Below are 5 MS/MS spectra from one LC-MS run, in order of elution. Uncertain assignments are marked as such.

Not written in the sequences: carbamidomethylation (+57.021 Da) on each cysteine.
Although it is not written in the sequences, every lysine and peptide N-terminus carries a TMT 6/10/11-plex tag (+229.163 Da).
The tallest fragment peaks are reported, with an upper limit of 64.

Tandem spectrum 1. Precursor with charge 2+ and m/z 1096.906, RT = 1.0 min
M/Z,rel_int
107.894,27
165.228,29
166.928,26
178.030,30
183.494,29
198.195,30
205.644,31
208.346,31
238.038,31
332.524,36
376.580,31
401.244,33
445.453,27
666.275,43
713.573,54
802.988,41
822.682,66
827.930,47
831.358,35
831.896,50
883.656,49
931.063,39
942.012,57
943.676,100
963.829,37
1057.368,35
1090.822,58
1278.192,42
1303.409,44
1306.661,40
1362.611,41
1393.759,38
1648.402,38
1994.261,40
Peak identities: none made
Suggested sequence: no peptide assigned
Observed mass: 2191.797 Da

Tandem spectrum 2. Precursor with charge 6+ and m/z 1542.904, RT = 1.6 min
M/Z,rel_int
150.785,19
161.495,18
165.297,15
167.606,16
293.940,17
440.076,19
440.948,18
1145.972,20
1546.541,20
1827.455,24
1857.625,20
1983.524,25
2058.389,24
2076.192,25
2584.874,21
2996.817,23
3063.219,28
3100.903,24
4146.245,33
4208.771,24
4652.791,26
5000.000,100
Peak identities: none made
Suggested sequence: no confident match
Observed mass: 9251.380 Da

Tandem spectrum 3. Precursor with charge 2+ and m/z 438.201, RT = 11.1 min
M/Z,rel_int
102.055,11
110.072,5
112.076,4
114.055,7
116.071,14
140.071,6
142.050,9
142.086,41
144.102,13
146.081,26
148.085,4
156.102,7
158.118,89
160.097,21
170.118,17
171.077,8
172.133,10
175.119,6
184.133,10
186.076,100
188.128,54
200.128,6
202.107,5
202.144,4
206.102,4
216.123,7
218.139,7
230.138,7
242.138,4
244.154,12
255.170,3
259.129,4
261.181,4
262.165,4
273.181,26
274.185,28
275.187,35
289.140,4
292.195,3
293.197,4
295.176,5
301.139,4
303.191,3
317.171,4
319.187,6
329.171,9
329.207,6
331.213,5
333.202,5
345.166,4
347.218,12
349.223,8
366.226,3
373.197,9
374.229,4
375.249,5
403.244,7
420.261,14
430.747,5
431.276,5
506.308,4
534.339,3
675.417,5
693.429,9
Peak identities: none made
Suggested sequence: no reliable match
Observed mass: 874.387 Da

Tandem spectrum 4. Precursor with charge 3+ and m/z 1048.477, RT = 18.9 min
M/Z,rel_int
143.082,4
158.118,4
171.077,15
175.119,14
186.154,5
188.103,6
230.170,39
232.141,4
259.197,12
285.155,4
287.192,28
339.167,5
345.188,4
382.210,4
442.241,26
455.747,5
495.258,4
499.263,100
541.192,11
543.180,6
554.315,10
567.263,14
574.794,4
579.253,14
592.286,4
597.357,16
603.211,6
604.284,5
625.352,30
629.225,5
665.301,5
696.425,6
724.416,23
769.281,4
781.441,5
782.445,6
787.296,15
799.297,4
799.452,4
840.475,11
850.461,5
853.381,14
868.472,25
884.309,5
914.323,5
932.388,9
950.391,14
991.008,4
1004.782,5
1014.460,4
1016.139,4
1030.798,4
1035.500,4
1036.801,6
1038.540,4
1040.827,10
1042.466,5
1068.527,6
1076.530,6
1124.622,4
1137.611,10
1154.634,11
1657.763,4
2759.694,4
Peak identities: none made
Suggested sequence: no reliable match
Observed mass: 3142.409 Da

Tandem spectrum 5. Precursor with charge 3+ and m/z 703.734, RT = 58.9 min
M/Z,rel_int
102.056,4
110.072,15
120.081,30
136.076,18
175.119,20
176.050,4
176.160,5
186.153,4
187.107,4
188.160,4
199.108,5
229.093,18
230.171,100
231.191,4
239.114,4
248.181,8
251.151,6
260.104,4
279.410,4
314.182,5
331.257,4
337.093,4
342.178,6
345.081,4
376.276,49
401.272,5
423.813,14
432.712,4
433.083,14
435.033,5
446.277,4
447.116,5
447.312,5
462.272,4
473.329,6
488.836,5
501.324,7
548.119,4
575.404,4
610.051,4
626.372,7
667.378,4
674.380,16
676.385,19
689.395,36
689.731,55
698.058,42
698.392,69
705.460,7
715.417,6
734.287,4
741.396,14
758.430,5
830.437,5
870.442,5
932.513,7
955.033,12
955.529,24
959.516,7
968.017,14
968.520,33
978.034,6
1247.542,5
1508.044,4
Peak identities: none made
Suggested sequence: none found
Observed mass: 2108.180 Da

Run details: Organism of origin: Mus musculus. Proteome profiling of tibialis anterior muscle from wild-type C57BL/6 mice and two dystrophin-deficient Duchenne muscular dystrophy models (mdx and mdx52) at three ages, with three mice per group. Each age was analysed as one TMT10 set containing all three genotypes, then fractionated by peptide isoelectric focusing. Recorded for this sample: strain: C57BL/6 background; material: tibialis anterior muscle; health: mixed: healthy and Duchenne muscular dystrophy models; multiplexed genotypes: wild type, mdx, mdx52 (3 mice each); fraction: IEF fraction 47. The digesting enzyme was trypsin. MS instrument: Q Exactive | fragmentation: HCD.